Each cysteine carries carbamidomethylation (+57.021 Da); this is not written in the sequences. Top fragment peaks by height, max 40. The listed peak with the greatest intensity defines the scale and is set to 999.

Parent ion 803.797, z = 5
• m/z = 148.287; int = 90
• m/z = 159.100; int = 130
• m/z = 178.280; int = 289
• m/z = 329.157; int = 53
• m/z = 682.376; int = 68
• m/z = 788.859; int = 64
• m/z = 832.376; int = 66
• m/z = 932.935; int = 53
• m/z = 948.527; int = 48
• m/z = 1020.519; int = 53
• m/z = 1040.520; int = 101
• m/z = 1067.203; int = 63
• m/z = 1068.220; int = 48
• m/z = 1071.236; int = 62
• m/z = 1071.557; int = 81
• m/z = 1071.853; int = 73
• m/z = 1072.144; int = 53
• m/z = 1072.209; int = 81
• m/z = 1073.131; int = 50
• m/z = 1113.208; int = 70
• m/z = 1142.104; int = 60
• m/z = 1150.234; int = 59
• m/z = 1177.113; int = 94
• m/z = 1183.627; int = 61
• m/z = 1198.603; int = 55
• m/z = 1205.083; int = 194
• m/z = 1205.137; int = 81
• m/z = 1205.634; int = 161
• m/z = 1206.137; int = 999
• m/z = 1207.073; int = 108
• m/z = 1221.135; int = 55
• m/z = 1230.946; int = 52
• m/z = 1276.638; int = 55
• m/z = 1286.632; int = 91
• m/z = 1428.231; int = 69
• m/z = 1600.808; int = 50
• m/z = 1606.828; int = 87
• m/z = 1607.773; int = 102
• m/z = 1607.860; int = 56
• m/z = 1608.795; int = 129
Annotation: 159.100 = z1 | 329.157 = c3 | 682.376 = z6 | 788.859 = c13++ | 832.376 = c14++ | 1020.519 = z20++ | 1177.113 = z23++ | 1286.632 = c36+++
Shortlist:
#1 SSHNPM[Oxidation]EHPIRPCSSILDVGSSVTAVSVCPVLNPAQR (60%)
#2 another sequence or form (40%)

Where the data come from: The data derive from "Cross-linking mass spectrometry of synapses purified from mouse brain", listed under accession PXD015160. The specimen is from Mus musculus. Sample conditions: material: hippocampal synaptosomes; treatment: DSSO cross-linking. The digestion used trypsin. Instrument: LTQ Orbitrap, ETD.